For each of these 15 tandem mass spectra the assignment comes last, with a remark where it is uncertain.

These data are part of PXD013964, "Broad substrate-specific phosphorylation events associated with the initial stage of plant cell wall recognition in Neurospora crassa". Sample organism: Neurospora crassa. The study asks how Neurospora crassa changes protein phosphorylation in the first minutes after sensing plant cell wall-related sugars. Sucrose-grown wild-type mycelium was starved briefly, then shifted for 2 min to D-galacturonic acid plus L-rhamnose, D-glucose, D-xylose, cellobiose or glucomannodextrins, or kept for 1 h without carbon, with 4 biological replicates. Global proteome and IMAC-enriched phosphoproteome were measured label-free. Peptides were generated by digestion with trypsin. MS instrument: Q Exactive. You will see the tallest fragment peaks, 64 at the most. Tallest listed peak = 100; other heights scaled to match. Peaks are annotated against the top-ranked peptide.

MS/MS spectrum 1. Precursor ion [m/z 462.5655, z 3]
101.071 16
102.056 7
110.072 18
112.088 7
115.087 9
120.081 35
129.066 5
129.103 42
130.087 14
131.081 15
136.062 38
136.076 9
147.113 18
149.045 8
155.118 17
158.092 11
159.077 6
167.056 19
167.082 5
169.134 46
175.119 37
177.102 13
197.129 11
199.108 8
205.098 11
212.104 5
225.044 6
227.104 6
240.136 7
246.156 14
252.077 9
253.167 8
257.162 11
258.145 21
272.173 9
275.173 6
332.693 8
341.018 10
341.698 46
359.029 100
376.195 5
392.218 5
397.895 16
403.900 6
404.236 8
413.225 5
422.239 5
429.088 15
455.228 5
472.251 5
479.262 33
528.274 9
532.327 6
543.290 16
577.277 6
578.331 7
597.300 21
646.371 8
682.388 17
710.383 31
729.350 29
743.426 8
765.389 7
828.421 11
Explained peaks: 101.07 immonium Q | 102.06 immonium E | 112.09 immonium R-NH3 | 120.08 immonium F | 129.10 y1-H2O | 130.09 y1-NH3 | 147.11 y1 | 240.14 y4++ | 253.17 b2-NH3 | 257.16 y2-H2O | 258.15 y2-NH3 | 275.17 y2 | 422.24 y3 | 479.26 y4 | 528.27 b4 | 578.33 y5 | 597.30 b5-H3PO4 | 710.38 b6-H3PO4
Best match: IREES[Phospho]LVGFQK
Confidence: confident, 99%
Mods: phosphorylation on S5 | Cleavages seen: 6 of 10 | Observed mass: 1384.675 Da | Order not shown by the fragments: I1-E4, S5-L6

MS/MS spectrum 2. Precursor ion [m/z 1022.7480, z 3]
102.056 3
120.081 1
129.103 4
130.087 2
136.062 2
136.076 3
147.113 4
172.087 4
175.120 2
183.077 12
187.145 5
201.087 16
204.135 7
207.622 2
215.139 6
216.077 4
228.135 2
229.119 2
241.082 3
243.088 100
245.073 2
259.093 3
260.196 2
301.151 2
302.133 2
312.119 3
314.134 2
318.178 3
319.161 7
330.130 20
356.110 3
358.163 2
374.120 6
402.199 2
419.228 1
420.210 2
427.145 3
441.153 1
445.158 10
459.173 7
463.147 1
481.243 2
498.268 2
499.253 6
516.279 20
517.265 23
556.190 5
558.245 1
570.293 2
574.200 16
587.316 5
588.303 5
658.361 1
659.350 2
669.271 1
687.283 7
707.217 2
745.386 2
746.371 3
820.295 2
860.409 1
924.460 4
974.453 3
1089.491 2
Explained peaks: -
Best match: unassigned
Observed mass: 3065.222 Da

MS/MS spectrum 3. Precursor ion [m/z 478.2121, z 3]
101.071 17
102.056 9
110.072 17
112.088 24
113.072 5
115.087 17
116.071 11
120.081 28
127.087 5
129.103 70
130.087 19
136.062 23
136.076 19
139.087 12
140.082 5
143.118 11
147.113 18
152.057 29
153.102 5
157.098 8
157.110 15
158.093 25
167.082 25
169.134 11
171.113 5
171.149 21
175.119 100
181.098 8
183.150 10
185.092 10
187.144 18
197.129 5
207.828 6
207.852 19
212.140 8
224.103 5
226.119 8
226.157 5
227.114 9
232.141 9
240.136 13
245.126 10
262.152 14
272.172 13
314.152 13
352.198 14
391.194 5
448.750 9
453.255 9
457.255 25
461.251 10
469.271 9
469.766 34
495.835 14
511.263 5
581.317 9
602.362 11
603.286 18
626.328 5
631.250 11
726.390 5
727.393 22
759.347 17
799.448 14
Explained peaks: 101.07 immonium Q | 112.09 immonium R-NH3 | 120.08 immonium F | 157.11 y1-H2O | 158.09 y1-NH3 | 175.12 y1 | 227.11 b2-NH3 | 391.19 y3 | 511.26 b5-H2O
Best match: SRPSTAQS[Phospho]FTDR
Confidence: doubtful, 35%
Observed mass: 1431.614 Da

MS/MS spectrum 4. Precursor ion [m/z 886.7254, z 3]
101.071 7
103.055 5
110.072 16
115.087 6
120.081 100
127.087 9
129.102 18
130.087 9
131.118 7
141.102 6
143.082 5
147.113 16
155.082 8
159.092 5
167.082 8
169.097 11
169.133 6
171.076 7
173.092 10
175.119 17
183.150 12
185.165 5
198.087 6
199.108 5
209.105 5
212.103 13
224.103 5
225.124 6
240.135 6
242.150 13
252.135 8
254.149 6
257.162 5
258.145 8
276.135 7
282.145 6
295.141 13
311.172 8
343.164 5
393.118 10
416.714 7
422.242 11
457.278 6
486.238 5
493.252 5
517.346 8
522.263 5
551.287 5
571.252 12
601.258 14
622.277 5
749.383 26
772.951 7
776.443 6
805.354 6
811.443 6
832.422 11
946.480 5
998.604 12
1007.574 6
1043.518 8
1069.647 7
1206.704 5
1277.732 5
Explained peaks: -
Best match: no peptide assigned
Observed mass: 2657.154 Da

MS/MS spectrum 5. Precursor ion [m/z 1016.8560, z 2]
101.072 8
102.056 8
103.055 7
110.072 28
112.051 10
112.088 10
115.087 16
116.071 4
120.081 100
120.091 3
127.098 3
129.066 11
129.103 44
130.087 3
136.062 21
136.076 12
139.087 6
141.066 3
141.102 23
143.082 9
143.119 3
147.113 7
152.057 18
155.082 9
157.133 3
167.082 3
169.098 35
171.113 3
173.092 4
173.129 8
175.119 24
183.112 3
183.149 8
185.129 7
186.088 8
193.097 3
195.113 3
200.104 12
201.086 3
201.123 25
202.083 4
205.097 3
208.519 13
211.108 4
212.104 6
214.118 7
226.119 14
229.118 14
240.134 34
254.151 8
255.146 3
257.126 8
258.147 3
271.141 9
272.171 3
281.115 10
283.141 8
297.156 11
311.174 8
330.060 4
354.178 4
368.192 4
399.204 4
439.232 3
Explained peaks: -
Best match: no peptide assigned
Observed mass: 2031.697 Da

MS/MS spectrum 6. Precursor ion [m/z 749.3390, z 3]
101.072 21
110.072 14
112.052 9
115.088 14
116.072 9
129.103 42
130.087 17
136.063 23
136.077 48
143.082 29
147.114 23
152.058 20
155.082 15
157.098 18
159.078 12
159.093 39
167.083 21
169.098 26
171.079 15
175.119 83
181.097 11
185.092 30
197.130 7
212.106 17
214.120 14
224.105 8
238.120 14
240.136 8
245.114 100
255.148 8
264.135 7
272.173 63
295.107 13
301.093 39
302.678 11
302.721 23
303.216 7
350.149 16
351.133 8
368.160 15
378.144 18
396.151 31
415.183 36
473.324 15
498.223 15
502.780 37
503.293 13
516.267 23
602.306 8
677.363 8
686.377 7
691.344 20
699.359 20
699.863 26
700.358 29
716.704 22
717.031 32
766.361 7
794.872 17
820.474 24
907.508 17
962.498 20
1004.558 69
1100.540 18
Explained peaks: -
Best match: unknown
Observed mass: 2244.995 Da

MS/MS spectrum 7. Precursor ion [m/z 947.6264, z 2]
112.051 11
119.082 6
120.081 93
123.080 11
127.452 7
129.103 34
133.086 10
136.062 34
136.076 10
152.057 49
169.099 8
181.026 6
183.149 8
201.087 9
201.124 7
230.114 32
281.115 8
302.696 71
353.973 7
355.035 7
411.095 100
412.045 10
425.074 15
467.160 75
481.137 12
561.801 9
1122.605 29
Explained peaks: -
Best match: no peptide assigned
Observed mass: 1893.238 Da

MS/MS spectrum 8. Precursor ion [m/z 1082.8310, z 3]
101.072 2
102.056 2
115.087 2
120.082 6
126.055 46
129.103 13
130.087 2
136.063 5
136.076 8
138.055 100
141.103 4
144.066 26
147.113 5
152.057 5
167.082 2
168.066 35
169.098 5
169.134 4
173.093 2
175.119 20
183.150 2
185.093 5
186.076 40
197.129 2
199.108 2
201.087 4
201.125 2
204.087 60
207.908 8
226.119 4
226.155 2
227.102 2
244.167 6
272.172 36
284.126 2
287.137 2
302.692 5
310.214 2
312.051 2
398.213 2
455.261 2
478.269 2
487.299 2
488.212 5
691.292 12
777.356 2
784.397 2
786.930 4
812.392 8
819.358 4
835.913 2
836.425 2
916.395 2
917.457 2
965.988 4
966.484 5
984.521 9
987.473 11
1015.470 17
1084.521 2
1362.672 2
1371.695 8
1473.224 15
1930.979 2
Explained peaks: -
Best match: no confident match
Observed mass: 3245.471 Da

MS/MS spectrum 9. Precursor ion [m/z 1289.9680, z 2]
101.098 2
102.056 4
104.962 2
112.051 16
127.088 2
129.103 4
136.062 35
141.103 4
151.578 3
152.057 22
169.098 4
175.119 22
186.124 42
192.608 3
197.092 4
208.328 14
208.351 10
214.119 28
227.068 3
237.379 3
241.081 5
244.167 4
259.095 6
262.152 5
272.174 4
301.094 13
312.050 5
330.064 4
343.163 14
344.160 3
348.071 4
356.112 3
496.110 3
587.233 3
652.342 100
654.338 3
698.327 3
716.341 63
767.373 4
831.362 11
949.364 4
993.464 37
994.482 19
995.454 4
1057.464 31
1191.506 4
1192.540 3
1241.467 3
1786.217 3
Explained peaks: -
Best match: no reliable match
Observed mass: 2577.921 Da

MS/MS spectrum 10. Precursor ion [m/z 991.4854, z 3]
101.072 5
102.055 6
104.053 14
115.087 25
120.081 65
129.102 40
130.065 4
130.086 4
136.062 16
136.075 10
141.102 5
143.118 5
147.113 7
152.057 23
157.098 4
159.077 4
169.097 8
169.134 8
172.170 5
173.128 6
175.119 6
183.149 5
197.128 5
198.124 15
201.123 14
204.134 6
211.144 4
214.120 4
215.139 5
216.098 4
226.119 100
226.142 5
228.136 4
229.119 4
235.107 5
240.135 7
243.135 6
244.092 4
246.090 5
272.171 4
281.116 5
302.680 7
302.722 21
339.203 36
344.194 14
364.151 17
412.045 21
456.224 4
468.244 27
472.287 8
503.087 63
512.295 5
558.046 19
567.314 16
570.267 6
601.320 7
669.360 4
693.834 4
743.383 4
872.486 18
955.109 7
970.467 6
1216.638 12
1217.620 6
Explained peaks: -
Best match: unassigned
Observed mass: 2971.434 Da

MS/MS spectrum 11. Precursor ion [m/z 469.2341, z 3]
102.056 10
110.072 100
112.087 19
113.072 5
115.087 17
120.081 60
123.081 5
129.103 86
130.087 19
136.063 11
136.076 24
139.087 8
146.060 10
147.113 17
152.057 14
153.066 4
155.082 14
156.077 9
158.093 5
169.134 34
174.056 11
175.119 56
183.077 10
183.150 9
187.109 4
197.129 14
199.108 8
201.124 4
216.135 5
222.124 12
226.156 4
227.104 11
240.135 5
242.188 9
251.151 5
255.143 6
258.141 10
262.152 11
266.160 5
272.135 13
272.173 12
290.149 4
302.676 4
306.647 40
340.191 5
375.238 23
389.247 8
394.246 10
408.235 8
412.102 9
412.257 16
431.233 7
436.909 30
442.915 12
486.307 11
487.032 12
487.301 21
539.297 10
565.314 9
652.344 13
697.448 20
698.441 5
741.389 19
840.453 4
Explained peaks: -
Best match: none found
Observed mass: 1404.680 Da

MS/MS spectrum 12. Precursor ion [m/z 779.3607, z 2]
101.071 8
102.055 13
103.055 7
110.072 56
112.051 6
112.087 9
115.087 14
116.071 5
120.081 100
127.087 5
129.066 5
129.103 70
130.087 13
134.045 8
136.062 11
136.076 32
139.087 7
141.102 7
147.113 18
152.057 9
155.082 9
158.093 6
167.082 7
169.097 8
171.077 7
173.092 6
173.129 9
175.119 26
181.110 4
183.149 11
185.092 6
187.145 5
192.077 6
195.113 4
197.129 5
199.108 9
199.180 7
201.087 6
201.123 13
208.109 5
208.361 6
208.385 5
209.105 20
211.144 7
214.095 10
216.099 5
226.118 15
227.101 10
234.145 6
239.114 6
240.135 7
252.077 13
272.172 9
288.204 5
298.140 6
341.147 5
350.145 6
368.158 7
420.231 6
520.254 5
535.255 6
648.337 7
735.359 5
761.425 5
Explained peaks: -
Best match: no peptide assigned
Observed mass: 1556.707 Da

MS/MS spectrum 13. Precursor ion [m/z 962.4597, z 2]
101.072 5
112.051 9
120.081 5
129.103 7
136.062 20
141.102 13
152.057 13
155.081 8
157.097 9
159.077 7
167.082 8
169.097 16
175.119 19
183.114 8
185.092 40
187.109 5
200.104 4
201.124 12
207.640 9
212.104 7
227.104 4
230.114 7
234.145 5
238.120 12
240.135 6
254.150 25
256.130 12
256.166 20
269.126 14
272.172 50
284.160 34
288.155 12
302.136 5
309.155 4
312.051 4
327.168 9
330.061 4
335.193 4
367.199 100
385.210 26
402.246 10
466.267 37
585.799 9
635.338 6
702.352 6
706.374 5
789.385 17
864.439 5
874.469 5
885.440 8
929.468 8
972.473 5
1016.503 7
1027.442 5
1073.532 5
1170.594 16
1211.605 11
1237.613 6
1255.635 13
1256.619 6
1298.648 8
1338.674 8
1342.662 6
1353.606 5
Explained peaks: 141.10 internal-PA-CO | 157.10 a2 | 159.08 internal-AS | 167.08 b2-H2O | 169.10 internal-PA | 175.12 y1 | 183.11 internal-VT-H2O | 185.09 b2 | 187.11 internal-VS | 201.12 internal-VT | 212.10 internal-AAS-H2O | 230.11 internal-AAS | 238.12 internal-SPA-H2O | 240.14 internal-PAA | 256.13 internal-SPA | 256.17 a3 | 272.17 y2 | 284.16 b3 | 288.16 internal-TVS | 327.17 internal-SPAA | 367.20 b4-H2O | 385.21 b4 | 466.27 b5-H2O | 929.47 y9-H3PO4 | 1016.50 y10-H3PO4 | 1027.44 y9 | 1255.64 y13-H3PO4 | 1342.66 y14-H3PO4 | 1353.61 y13
Best match: [Acetyl]-AAVTVSPAASPTSTTTS[Phospho]PR
Confidence: leaning, 75%
Alternatives: [Acetyl]-AAVTVSPAASPTS[Phospho]TTTSPR [doubtful, 5%]
These differ only in where the modification sits.
Observed mass: 1922.905 Da

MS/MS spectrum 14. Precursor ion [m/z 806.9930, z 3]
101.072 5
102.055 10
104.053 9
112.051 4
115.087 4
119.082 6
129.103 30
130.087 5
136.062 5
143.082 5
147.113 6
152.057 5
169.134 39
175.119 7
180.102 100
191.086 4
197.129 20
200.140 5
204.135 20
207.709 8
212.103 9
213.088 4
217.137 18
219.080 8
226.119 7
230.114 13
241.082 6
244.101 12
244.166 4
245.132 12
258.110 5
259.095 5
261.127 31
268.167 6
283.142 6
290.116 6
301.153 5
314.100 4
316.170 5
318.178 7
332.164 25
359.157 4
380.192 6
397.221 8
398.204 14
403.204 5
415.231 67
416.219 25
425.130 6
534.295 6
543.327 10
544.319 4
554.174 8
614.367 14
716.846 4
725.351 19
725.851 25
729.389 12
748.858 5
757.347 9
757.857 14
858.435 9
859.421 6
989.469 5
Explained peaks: 101.07 immonium Q | 102.06 immonium E | 104.05 immonium M | 129.10 y1-H2O | 130.09 y1-NH3 | 147.11 y1 | 197.13 b2-CH4SO | 204.14 y2 | 261.13 b2 | 268.17 b3-CH4SO | 290.12 internal-M[Oxidation]AA | 301.15 y3-NH3 | 318.18 y3 | 332.16 b3 | 359.16 internal-TQE | 397.22 y4-H2O | 398.20 y4-NH3 | 403.20 b4 | 415.23 y4 | 543.33 y5 | 614.37 y6 | 729.39 y7 | 858.44 y8 | 989.47 y9
Best match: LM[Oxidation]AATQEES[Phospho]DEEMEDAKPNGK
Confidence: leaning, 75%
Alternatives: LM[Oxidation]AAT[Phospho]QEESDEEMEDAKPNGK [doubtful, 20%]
These differ only in where the modification sits.
Observed mass: 2417.957 Da

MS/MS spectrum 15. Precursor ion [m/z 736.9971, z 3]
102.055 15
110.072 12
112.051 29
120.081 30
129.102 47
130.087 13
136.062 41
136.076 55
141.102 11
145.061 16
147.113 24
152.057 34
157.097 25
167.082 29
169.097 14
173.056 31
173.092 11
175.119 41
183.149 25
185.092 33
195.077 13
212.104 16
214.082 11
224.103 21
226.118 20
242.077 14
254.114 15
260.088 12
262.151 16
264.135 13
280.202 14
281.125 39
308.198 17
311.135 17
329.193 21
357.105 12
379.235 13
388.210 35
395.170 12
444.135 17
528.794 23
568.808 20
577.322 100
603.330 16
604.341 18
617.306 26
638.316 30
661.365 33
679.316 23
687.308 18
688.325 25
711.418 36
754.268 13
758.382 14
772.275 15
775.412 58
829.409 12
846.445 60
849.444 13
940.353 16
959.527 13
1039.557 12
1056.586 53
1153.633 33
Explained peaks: 129.10 y1-H2O | 130.09 y1-NH3 | 145.06 a2 | 147.11 y1 | 157.10 internal-SP-CO | 167.08 internal-SP-H2O | 173.06 b2 | 185.09 internal-SP | 242.08 b3-H2O | 260.09 b3 | 308.20 internal-PPI | 357.11 b4-H2O | 379.24 internal-PPIA | 388.21 y7++ | 444.14 b5-H2O | 528.79 y10++ | 568.81 y11-NH3++ | 577.32 y11++ | 604.34 y5 | 661.37 y6 | 758.38 y7-NH3 | 772.28 b9-H2O | 775.41 y7 | 829.41 y8-NH3 | 846.45 y8 | 959.53 y9 | 1039.56 y10-NH3 | 1056.59 y10 | 1153.63 y11
Best match: DGSDSPSGSVS[Phospho]PPIANGTNNKK
Confidence: tentative, 40%
Alternatives: DGSDS[Phospho]PSGSVSPPIANGTNNKK [doubtful, 20%]; DGSDSPSGS[Phospho]VSPPIANGTNNKK [doubtful, 15%]; DGSDSPS[Phospho]GSVSPPIANGTNNKK [doubtful, 10%]
These differ only in where the modification sits.
Observed mass: 2207.969 Da